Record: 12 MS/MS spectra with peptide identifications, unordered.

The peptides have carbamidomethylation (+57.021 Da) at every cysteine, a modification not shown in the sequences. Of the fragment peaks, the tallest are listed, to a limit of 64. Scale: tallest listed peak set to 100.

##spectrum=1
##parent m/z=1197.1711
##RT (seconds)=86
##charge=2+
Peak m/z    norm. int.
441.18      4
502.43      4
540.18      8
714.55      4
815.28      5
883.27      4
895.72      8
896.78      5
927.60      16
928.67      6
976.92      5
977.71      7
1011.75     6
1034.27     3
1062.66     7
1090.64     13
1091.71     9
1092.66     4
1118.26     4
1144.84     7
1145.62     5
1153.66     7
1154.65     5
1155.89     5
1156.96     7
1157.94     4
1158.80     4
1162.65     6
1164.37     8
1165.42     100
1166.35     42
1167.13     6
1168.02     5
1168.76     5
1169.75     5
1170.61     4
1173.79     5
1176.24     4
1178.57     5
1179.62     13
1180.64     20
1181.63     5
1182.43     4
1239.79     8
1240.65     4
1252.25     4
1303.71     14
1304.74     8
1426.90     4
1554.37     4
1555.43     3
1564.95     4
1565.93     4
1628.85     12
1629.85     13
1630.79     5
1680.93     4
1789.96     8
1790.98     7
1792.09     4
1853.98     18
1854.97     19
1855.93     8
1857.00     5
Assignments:
- y4, 502.43
- y6 +LV, 714.55
- y12, 1303.71
- y15 +PLD, 1628.85
- y17 +PK, 1853.98
- y17^2+, 927.60
- b5, 441.18
- b6 +V, 540.18
- b11, 1090.64
- b11 iso1, 1091.71
- y12 iso1, 1304.74
- y15 iso1, 1629.85
- y17 iso1, 1854.97
Peptide call: AAQGIVPKPLDATQM[+15.9949]AALVELLK
ID confidence: 0.90

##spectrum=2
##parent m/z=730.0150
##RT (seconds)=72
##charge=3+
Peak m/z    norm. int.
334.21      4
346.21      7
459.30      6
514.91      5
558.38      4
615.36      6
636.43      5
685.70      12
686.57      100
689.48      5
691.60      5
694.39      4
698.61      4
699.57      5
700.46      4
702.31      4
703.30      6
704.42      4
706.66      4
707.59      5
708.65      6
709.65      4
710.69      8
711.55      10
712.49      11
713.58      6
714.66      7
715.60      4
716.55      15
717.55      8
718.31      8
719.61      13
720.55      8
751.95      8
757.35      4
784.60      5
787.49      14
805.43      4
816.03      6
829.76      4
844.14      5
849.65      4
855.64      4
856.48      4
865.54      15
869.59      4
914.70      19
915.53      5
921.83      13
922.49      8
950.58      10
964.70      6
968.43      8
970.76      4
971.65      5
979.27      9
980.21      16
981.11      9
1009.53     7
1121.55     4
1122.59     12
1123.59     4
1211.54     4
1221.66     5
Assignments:
- y4, 346.21
- y5 +I, 459.30
- y6 +V, 558.38
- y7 +M, 689.48
- y13^2+, 636.43
- y14^2+ +C, 716.55
- y15^2+ +A, 751.95
- y16^2+ +A, 787.49
- y17^2+ +I, 844.14
- b6, 615.36
- b7 +A, 686.57
- b8 +A, 757.35
- b17^2+, 865.54
- b18^2+ +I, 921.83
- b19^2+ +G, 950.58
- b20^2+ +G, 979.27
Peptide call: SVDEAIAACGDAPEIMVIGGGR
ID confidence: 0.90

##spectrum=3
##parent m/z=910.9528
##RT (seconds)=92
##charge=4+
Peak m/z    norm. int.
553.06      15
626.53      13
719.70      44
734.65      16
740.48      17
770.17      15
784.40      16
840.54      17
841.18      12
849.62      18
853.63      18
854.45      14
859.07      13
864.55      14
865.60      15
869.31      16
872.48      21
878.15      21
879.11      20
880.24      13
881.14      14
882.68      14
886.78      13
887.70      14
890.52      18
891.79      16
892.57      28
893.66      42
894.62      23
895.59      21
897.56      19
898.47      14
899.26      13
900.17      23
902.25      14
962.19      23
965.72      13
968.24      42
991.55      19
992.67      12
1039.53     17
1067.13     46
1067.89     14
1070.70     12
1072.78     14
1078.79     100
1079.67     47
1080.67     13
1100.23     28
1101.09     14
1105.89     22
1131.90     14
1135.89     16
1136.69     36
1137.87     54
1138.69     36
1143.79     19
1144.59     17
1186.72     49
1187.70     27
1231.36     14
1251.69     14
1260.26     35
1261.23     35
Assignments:
- y16^2+, 965.72
- y18^2+ +PE, 1078.79
- y18^3+, 719.70
- y20^2+ +TD, 1186.72
- y21^2+ +M[+15.9949], 1260.26
- y25^3+, 968.24
- b6, 626.53
- b7 +N, 740.48
- b9-H2O, 890.52
- b10-H2O, 991.55
- b10-H2O iso1, 992.67
Peptide call: VILVNSNPATIM[+15.9949]TDPEMADATYIEPIHWEVVR
ID confidence: 0.90

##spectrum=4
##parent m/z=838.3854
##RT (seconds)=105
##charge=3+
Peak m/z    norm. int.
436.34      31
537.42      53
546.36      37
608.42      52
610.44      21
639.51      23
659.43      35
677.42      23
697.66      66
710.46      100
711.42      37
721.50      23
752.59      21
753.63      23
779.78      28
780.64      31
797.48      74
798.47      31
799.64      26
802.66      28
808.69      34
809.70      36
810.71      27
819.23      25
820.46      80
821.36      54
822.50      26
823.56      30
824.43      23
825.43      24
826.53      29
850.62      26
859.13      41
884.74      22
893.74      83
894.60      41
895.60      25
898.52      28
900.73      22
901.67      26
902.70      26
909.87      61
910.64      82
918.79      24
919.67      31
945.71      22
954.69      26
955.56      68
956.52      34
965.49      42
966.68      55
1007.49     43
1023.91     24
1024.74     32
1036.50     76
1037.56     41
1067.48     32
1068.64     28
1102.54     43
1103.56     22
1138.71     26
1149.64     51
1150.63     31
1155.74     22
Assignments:
- y6, 710.46
- y7 +S, 797.48
- y8 +T, 898.52
- y9 +G, 955.56
- y10 +F, 1102.54
- y15^2+, 826.53
- b6, 677.42
- b15^2+, 808.69
- b16^2+ +T, 859.13
- b21^2+, 1155.74
- y6 iso1, 711.42
- y7 iso1, 798.47
- y9 iso1, 956.52
- y10 iso1, 1103.56
Peptide call: ETFADIGQTLATYFGTSPMDYGK
ID confidence: 0.90

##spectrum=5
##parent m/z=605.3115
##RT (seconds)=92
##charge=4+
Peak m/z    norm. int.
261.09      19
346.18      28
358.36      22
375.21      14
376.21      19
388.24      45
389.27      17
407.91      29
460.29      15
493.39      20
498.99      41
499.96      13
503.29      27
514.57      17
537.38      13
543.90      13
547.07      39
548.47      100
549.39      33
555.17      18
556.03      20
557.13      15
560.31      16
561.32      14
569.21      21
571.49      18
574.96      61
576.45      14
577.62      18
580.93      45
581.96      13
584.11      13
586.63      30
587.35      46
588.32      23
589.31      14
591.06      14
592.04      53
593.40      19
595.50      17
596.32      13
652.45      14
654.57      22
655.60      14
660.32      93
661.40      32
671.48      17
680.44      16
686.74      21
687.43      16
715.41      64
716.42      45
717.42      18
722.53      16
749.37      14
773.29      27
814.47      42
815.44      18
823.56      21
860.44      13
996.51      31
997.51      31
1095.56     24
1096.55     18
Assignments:
- y5, 547.07
- y6 +I, 660.32
- y8 +SI, 860.44
- y13^2+, 686.74
- y14^2+ +A, 722.53
- b15^2+, 680.44
- y7 or b9, 773.29
- b18-H2O^2+ or y16-H2O^2+, 814.47
- y16^2+ or b18^2+, 823.56
- y6 iso1, 661.40
Peptide call: ANDAAGDGTTTATVLAQSIITEGLK
ID confidence: 0.90

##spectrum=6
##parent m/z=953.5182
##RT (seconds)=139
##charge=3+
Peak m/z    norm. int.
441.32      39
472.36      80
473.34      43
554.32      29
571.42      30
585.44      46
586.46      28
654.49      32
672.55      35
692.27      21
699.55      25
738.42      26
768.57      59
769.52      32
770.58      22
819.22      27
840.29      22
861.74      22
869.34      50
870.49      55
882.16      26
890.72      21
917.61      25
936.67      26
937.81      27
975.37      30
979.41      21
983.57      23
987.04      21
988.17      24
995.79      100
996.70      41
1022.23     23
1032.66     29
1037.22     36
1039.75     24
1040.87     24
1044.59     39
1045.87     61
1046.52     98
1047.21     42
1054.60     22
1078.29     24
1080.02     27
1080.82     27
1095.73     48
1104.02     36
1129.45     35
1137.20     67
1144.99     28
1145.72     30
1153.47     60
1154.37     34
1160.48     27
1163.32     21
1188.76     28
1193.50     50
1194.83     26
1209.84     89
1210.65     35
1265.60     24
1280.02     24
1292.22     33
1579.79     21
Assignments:
- y5, 571.42
- y6 +T, 672.55
- y9 +GVM[+15.9949], 975.37
- y10 +G, 1032.66
- y15, 1579.79
- y17^2+ +SL, 890.72
- y19^2+ +PL, 995.79
- y20^2+ +T, 1046.52
- y21^2+ +V, 1095.73
- y22^2+ +D, 1153.47
- y23^2+ +L, 1209.84
- b4, 441.32
- b5 +L, 554.32
- b7 +DV, 768.57
- b12, 1280.02
- b22^2+, 1144.99
- b23^2+ +P, 1193.50
- b7 iso1, 769.52
Peptide call: DVLLLDVTPLSLGIETM[+15.9949]GGVM[+15.9949]TPLITK
ID confidence: 0.90

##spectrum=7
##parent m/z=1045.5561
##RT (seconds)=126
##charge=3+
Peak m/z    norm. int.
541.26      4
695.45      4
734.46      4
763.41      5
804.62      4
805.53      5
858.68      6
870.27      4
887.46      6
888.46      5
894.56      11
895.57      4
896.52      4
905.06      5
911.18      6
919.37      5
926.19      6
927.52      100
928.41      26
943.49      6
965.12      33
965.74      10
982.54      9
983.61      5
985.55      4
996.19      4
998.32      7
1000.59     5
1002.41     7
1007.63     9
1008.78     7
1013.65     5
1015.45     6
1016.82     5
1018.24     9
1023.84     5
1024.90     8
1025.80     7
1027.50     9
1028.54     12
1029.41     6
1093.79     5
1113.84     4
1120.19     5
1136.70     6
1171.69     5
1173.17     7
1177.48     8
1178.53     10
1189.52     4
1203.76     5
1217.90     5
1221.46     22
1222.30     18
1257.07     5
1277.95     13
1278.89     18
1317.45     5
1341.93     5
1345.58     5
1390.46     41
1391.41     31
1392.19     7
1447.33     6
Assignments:
- y8, 894.56
- y9 +I, 1007.63
- y10 +E, 1136.70
- y16^2+, 926.19
- y17^2+ +L, 982.54
- y18^2+ +A, 1018.24
- y20^2+ +FG, 1120.19
- y22^2+ +SD, 1221.46
- y23^2+ +L, 1277.95
- y24^2+ +Q, 1341.93
- y25^2+ +P, 1390.46
- y26^3+ +L, 965.12
- b11, 1171.69
- b7-H2O, 763.41
- y8 iso1, 895.57
- y9 iso1, 1008.78
Peptide call: LELPQLSDFGALLEEQSKEISTTIAFVR
ID confidence: 0.90

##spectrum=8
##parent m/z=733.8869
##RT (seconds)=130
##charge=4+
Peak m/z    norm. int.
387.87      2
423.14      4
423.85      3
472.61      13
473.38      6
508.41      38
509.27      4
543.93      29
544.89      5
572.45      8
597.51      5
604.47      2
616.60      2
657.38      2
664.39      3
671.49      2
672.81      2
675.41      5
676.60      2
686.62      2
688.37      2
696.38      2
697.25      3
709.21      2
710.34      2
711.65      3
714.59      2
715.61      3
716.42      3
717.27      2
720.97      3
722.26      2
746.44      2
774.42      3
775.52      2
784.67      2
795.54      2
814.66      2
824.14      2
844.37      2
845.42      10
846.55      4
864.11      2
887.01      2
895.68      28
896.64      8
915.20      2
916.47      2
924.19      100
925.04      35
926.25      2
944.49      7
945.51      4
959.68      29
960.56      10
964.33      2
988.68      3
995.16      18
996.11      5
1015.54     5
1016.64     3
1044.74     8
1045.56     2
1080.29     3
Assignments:
- y16^2+, 895.68
- y17^2+ +G, 924.19
- y18^2+ +A, 959.68
- y19^2+ +A, 995.16
- y20^2+ +V, 1044.74
- y21^2+ +A, 1080.29
- b8, 675.41
- b9 +V, 774.42
- b10 +A, 845.42
- b11 +V, 944.49
- b12 +A, 1015.54
- b12^2+, 508.41
- b13^2+ +A, 543.93
- b17^2+, 720.97
- b8-H2O, 657.38
- b8 iso1, 676.60
- b9 iso1, 775.52
- b11 iso1, 945.51
- b12 iso1, 1016.64
Peptide call: FGVSAAAAVAVAAGPAEAAEEKTEFDVILK
ID confidence: 0.90

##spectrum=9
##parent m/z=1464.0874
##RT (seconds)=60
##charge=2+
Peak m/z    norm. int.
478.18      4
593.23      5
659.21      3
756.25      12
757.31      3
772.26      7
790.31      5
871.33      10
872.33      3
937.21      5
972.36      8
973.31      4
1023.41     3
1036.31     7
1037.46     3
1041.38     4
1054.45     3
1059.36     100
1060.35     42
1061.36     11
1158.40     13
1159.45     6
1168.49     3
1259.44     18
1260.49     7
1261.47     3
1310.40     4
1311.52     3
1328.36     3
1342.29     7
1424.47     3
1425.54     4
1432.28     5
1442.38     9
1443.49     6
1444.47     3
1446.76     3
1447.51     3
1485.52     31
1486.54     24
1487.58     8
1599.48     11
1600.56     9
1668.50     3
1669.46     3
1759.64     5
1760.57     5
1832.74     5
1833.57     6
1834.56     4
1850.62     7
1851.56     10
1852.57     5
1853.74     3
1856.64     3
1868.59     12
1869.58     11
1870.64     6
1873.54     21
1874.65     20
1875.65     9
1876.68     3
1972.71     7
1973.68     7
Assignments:
- y4, 478.18
- y5 +D, 593.23
- y6 +Y, 756.25
- y7 +D, 871.33
- y8 +T, 972.36
- y9 +S, 1059.36
- y10 +V, 1158.40
- y11 +T, 1259.44
- y13 +PE, 1485.52
- y14 +N, 1599.48
- y15 +C, 1759.64
- y16 +N, 1873.54
- y17 +V, 1972.71
- b9, 1054.45
- b10 +N, 1168.49
- b11 +C, 1328.36
- b12 +N, 1442.38
- b14 +PE, 1668.50
- b16 +TV, 1868.59
- y9-H2O, 1041.38
- y16-NH3, 1856.64
- b7-H2O, 790.31
- b9-H2O, 1036.31
- b11-H2O, 1310.40
- b12-H2O, 1424.47
- b12-NH3, 1425.54
- b16-H2O, 1850.62
- b16-NH3, 1851.56
- y6 iso1, 757.31
- y7 iso1, 872.33
- y8 iso1, 973.31
- b9-H2O iso1, 1037.46
- y9 iso1, 1060.35
- y10 iso1, 1159.45
- y11 iso1, 1260.49
- b12 iso1, 1443.49
- y13 iso1, 1486.54
- y14 iso1, 1600.56
- b14 iso1, 1669.46
- y15 iso1, 1760.57
- b16-NH3 iso1, 1852.57
- b16 iso1, 1869.58
- y16 iso1, 1874.65
- y17 iso1, 1973.68
Peptide call: EDGYETIM[+15.9949]VNCNPETVSTDYDTSDR
ID confidence: 0.99

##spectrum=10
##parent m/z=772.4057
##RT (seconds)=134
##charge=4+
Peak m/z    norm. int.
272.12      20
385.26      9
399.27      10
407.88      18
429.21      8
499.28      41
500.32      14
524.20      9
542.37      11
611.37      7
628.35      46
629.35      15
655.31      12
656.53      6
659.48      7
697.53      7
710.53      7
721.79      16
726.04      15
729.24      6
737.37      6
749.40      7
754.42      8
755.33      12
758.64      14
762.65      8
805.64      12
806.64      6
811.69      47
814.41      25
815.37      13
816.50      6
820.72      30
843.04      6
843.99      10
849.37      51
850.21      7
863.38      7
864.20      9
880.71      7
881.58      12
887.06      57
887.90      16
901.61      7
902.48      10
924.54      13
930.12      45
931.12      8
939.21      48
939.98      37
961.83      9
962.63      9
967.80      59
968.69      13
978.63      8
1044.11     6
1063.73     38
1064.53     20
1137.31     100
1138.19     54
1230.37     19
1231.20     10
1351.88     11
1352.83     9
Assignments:
- y2 +PR, 272.12
- y3 +I, 385.26
- y4 +N, 499.28
- y5 +E, 628.35
- y6 +W, 814.41
- y6^2+, 407.88
- y19^3+, 697.53
- y22^3+ +ENV, 811.69
- y23^3+ +I, 849.37
- y24^3+ +L, 887.06
- y25^3+ +E, 930.12
- y26^3+ +L, 967.80
- b4, 429.21
- b5 +L, 542.37
- b6 +I, 655.31
- b13^2+, 710.53
- b21^2+, 1063.73
- b22^2+ +F, 1137.31
- b23^2+ +W, 1230.37
- b23^3+, 820.72
- b25^2+ +EN, 1351.88
- b25^3+, 901.61
- y5-NH3, 611.37
- b5-H2O, 524.20
- y4 iso1, 500.32
- y5 iso1, 629.35
- y6 iso1, 815.37
Peptide call: SVLELIENVDVHAIAHLTGGGFWENIPR
ID confidence: 0.99

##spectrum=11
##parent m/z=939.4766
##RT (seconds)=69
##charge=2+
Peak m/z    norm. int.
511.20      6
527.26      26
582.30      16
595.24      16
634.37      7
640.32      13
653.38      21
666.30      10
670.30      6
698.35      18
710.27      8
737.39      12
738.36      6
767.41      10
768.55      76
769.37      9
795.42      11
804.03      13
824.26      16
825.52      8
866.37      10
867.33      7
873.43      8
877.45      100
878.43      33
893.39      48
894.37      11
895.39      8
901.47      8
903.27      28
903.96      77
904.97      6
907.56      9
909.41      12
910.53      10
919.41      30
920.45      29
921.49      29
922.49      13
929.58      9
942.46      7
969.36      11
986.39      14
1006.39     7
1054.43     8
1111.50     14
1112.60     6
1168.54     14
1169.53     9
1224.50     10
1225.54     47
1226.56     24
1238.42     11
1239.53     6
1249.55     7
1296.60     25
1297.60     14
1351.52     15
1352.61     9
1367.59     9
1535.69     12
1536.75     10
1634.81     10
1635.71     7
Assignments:
- y4, 527.26
- y5 +L, 640.32
- y9, 1054.43
- y10 +G, 1111.50
- y11 +G, 1168.54
- y12 +G, 1225.54
- y13 +A, 1296.60
- y14 +A, 1367.59
- y16 +PA, 1535.69
- y16^2+, 768.55
- y17^2+ +A, 804.03
- y19^2+ +EA, 903.96
- b6, 511.20
- b7 +A, 582.30
- b8 +A, 653.38
- b9 +G, 710.27
- b10 +G, 767.41
- b11 +G, 824.26
- b15, 1238.42
- b16 +L, 1351.52
- b18 +PW, 1634.81
- b12-H2O, 919.41
- a12, 909.41
- a13, 1006.39
- y10 iso1, 1112.60
- y11 iso1, 1169.53
- y12 iso1, 1226.56
- b15 iso1, 1239.53
- y13 iso1, 1297.60
- b16 iso1, 1352.61
- y16 iso1, 1536.75
- b18 iso1, 1635.71
Peptide call: AEAAPAAAGGGIPGM[+15.9949]LPWPK
ID confidence: 0.99

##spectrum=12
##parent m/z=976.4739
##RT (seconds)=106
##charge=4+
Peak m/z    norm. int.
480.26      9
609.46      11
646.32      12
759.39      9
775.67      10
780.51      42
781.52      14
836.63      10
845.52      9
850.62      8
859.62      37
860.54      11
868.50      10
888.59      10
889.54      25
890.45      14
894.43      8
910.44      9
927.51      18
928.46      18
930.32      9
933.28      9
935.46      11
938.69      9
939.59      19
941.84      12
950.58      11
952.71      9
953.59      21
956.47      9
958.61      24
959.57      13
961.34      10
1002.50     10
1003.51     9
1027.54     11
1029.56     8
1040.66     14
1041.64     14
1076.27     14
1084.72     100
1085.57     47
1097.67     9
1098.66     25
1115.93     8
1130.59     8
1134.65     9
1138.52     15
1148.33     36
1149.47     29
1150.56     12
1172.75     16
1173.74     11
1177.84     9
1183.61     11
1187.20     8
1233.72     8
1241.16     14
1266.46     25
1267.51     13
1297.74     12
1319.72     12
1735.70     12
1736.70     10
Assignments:
- y6, 646.32
- y7 +L, 759.39
- y8 +E, 888.59
- y9 +N, 1002.50
- y10 +Q, 1130.59
- y14^2+, 780.51
- y20^2+, 1084.72
- y22^2+ +SV, 1177.84
- b8, 953.59
- b10 +GQ, 1138.52
- b11 +Q, 1266.46
- b15, 1735.70
- b20^2+, 1115.93
- b21^2+ +L, 1172.75
- b8-H2O, 935.46
- b11 iso1, 1267.51
- b15 iso1, 1736.70
Peptide call: EFGLTYLEGQQPWSVPVDIALPCATQNELDVDAAR
ID confidence: 0.90

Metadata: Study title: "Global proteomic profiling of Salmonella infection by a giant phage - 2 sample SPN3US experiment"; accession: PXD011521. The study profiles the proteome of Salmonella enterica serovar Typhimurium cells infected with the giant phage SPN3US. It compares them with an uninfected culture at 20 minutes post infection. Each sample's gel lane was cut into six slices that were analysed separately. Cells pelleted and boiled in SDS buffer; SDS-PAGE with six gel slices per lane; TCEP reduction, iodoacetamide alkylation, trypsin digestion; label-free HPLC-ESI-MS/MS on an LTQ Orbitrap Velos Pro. Digestion: trypsin. Measurements were performed with LTQ Orbitrap Velos as the instrument. Low-resolution MS/MS; allow 0.5 m/z on fragment masses.